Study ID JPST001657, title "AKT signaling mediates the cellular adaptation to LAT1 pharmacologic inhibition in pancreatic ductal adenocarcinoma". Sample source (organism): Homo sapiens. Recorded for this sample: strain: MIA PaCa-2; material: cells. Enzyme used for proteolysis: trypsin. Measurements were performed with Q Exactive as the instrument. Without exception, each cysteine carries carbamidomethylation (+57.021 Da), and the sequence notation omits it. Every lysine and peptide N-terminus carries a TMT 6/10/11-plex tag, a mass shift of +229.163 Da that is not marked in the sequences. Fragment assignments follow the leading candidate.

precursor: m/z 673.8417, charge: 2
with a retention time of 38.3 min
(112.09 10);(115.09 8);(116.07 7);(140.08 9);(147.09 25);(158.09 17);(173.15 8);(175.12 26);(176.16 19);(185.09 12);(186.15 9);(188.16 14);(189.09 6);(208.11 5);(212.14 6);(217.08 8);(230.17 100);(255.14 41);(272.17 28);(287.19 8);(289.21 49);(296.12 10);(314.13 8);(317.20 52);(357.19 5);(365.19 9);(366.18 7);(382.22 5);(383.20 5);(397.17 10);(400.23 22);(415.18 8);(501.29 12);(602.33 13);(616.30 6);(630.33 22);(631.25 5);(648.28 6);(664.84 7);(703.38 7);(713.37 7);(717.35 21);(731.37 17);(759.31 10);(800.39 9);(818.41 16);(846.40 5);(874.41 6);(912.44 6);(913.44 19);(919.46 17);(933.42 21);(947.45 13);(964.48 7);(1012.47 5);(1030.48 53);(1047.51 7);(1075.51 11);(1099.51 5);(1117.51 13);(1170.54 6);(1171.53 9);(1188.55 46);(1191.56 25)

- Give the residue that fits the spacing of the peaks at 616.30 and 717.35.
  Measured gap 101.05 versus residue mass 101.05: a match to threonine (T).

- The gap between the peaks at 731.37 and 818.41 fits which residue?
  It works out to 87.04, which fits serine (S) (residue mass 87.03).

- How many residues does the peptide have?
  10 residues long.

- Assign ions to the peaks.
  175.12 [y(1) +R], 272.17 [y(2) +P], 400.23 [y(3) +Q], 616.30 [y(5) +SE], 717.35 [y(6) +T], 846.40 [y(7) +E], 933.42 [y(8) +S], 1030.48 [y(9) +P], 317.20 [b(1) +S], 501.29 [b(3) +PS], 630.33 [b(4) +E], 731.37 [b(5) +T], 818.41 [b(6) +S], 947.45 [b(7) +E], 1075.51 [b(8) +Q], 158.09 [y(1)-NH3], 255.14 [y(2)-NH3], 382.22 [y(3)-H2O], 383.20 [y(3)-NH3], 1012.47 [y(9)-H2O], 713.37 [b(5)-H2O], 800.39 [b(6)-H2O], 289.21 [a(1)], 602.33 [a(4)], 703.38 [a(5)], 919.46 [a(7)], 1047.51 [a(8)], 664.84 [precursor-H2O++], 185.09 [internal-PS], 189.09 [internal-TS], 217.08 [internal-SE], 296.12 [internal-PSE-H2O], 314.13 [internal-PSE], 415.18 [internal-PSET], 631.25 [internal-PSETSE], 112.09 [immonium R-NH3], 230.17 [cleaved tag]

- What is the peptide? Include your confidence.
  SPSETSEQPR (secure)

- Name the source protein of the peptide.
  Phosphatidylinositol 4-phosphate 5-kinase type-1 gamma (PIP5K1C, O60331), residues 539 to 548.

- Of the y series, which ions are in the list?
  y1, y2, y3, y5, y6, y7, y8 and y9.